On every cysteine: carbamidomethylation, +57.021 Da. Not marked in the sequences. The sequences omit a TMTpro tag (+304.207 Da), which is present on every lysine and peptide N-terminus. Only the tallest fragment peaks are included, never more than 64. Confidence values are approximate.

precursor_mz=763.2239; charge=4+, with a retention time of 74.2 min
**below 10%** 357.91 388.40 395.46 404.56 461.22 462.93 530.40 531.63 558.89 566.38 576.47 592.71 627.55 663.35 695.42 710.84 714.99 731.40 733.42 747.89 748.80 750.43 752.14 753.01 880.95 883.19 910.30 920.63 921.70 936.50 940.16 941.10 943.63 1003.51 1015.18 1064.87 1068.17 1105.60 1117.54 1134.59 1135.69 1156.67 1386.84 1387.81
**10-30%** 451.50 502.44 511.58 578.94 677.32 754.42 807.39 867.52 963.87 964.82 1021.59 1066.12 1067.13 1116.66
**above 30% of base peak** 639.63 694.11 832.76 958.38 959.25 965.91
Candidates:
- VTASSGITIPKPPKPPDK (confidence 0.99)
Modified residues: only the fixed ones
Mass error: -0.9 ppm
Intensity explained: 50%
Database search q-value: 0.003
Measured neutral mass: 3048.866 Da
Order not shown by the fragments: V1-A3, P13-P16
Ion assignments: 451.50: y_1+; 566.38: y_2+; 1386.84: y_7+; 694.11: y_7++; 910.30: y_8++; 958.38: y_9++; 639.63: y_9+++; 1015.18: y_10++; 677.32: y_10+++; 1066.12: y_11++; 710.84: y_11+++; 576.47: b_3+; 750.43: b_5+; 807.39: b_6+; 1021.59: b_8+; 1134.59: b_9+; 832.76: b_11++; 880.95: b_12++; 867.52: b_17+++; 1003.51: b_8-H2O+; 1116.66: b_9-H2O+; 558.89: b_9-H2O++; 1117.54: b_9-H2O+ M+1; 1135.69: b_9+ M+1; 1387.81: y_7+ M+1

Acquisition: The analysed material came from Homo sapiens. Sample conditions: material: cultured cells; health: pancreatic ductal adenocarcinoma (KRAS mutant); extract: total peptides (global proteome); multiplexed conditions: SCH772984 1 uM vs vehicle (DMSO), 1 h and 24 h; fraction: 8. Peptides were produced with trypsin as the protease. Peptides were fragmented with CID and the spectra were recorded on Orbitrap Fusion Lumos. Low-resolution MS/MS; allow 0.5 m/z on fragment masses.